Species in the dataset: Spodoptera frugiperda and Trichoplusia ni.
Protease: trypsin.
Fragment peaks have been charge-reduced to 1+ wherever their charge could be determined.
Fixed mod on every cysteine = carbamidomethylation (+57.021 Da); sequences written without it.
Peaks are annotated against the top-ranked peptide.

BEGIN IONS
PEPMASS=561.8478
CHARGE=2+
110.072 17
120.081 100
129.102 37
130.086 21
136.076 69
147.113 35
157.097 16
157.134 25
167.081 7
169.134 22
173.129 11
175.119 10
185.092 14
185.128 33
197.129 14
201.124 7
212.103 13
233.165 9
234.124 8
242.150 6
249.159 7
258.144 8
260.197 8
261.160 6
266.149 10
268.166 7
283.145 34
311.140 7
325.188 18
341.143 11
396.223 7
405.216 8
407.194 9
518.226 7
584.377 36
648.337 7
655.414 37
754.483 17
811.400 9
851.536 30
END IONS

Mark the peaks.
- 147.11: y1
- 260.20: y2
- 584.38: y5
- 655.41: y6
- 754.48: y7
- 851.54: y8
- 185.13: b2
- 129.10: y1-18
- 130.09: y1-17
- 157.13: a2
- 268.17: internal PVA
- 325.19: internal PNI
- 396.22: internal APNI

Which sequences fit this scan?
LASPVAPNILK, probability 0.99

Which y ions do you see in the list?
y1, y2, y5, y6, y7 and y8.

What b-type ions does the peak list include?
b2.

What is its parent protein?
SFRICE_006695 (SFRICE_006695, A0A2H1WRJ8, Spodoptera frugiperda), residues 112 to 122 (shared; other genes: 1).